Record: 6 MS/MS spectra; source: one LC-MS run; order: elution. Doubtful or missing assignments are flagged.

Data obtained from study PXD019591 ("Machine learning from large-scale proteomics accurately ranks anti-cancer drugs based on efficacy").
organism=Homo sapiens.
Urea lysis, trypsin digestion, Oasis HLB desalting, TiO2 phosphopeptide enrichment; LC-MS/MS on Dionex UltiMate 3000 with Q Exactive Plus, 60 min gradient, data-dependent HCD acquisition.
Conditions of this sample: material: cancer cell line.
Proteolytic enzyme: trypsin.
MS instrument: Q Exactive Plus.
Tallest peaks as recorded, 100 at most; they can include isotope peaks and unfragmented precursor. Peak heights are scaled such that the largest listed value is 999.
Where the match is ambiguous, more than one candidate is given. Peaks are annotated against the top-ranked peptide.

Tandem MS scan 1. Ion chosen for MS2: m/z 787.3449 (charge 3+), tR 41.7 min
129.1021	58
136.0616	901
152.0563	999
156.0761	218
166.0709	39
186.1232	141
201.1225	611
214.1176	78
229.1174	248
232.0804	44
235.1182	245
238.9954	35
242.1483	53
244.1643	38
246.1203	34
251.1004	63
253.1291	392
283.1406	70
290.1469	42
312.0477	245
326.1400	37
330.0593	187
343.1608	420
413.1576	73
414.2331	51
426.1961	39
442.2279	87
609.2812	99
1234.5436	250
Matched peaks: 156.0761 is y1+, 253.1291 is y2+, 413.1576 is y3+, 609.2812 is y5+, 229.1174 is b2+, 343.1608 is b3+, 442.2279 is b4+, 235.1182 is y2-H2O+, 1234.5436 is y11-H3PO4+, 201.1225 is a2+, 414.2331 is a4+, 186.1232 is int(NV-CO), 214.1176 is int(NV)
Candidate peptides:
1. DINVSVGSQQPDTKDS[+79.9663]PVC[+57.0215]PH (moderate)
2. DINVSVGSQQPDT[+79.9663]KDSPVC[+57.0215]PH (very weak)
Same sequence; the site is what is uncertain.
Source protein: Lipopolysaccharide-responsive and beige-like anchor protein (LRBA, P50851)
Precursor neutral mass: 2359.013 Da

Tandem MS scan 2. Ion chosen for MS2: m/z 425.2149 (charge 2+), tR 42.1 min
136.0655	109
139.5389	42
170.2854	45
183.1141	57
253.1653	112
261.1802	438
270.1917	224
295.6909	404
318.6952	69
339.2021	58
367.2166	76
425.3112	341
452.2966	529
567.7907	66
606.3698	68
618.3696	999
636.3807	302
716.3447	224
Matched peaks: 270.1917 is b2+, 253.1653 is b2-NH3+, 452.2966 is b4-H3PO4+, 636.3807 is b6-H3PO4+, 716.3447 is b6-H2O+, 318.6952 is b6-H3PO4++
Candidate peptides:
1. LRLS[+79.9663]PSP (strong)
Modifications: phosphorylation on S4
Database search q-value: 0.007
Source protein: Prelamin-A/C (LMNA, P02545)
Precursor neutral mass: 848.415 Da

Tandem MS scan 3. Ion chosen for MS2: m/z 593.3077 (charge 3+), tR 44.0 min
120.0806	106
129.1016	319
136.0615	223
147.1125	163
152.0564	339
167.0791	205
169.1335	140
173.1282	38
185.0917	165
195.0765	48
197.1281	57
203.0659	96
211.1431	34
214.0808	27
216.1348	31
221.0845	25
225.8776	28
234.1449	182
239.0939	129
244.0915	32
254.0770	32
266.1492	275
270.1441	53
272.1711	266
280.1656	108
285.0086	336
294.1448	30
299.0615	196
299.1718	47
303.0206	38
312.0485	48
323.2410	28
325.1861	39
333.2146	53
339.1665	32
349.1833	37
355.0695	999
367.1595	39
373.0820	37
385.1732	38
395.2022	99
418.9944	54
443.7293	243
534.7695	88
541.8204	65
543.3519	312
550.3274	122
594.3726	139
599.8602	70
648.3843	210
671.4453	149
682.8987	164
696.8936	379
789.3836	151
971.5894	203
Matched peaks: 147.1125 is y1+, 234.1449 is y2+, 333.2146 is y3+, 543.3519 is y5+, 671.4453 is y6+, 971.5894 is y9+, 550.3274 is y10++, 599.8602 is y11++, 648.3843 is y12++, 129.1016 is y1-H2O+, 216.1348 is y2-H2O+, 541.8204 is y10-NH3++, 682.8987 is y13-H2O++, 385.1732 is b4-H3PO4+, 299.1718 is int(VQA), 325.1861 is int(PVQ)
Candidate peptides:
1. N[+0.9840]S[+79.9663]LSPVQATQKPLVSK (strong)
Modifications: deamidation on N1 and phosphorylation on S2
Source protein: Ladinin-1 (LAD1, O00515)
Precursor neutral mass: 1776.901 Da

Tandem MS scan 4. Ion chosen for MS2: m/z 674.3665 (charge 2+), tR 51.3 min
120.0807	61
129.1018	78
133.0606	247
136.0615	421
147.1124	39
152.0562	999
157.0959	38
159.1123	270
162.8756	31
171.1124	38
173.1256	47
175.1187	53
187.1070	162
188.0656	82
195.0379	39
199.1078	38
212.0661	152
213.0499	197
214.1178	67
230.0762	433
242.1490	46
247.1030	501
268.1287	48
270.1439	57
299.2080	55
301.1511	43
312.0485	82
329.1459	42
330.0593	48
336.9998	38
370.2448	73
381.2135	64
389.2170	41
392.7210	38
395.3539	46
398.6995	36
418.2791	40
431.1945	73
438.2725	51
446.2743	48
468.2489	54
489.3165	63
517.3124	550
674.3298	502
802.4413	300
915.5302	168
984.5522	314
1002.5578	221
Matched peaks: 133.0606 is y1+, 247.1030 is y2+, 299.2080 is b3+, 370.2448 is b4+, 517.3124 is b5+, 802.4413 is b8+, 915.5302 is b9+, 1002.5578 is b10+, 230.0762 is y2-NH3+, 329.1459 is y3-NH3+, 392.7210 is b8-H2O++, 984.5522 is b10-H2O+, 489.3165 is a5+, 159.1123 is int(SV-CO), 171.1124 is int(GI), 187.1070 is int(SV), 199.1078 is int(PT), 214.1178 is int(VN), 242.1490 is int(GIA), 301.1511 is int(SVN), 389.2170 is int(GIAF), 120.0807 is imm. F
Candidate peptides:
1. KGIAFPTSISVNN (very strong)
Modifications: none
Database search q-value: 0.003
Source protein: Proliferation-associated protein 2G4 (PA2G4, Q9UQ80)
Precursor neutral mass: 1346.718 Da

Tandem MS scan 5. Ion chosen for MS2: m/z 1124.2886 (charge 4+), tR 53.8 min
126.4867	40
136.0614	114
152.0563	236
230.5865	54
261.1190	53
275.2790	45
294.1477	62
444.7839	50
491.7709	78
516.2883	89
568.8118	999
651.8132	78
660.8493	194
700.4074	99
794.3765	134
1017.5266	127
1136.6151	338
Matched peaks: nothing assigned
Candidate peptides: none found
Precursor neutral mass: 4493.125 Da

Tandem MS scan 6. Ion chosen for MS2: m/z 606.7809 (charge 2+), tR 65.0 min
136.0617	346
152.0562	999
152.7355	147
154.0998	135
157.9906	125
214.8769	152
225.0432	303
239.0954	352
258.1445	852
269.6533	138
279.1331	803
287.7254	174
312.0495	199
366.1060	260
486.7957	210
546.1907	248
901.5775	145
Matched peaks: 279.1331 is y2+, 258.1445 is b3+, 366.1060 is int(PTS[+79.9663])
Candidate peptides:
1. SGIIPTS[+79.9663]PTPY (very weak)
2. SGIIPTSPT[+79.9663]PY (very weak)
Same sequence; the site is what is uncertain.
Precursor neutral mass: 1211.547 Da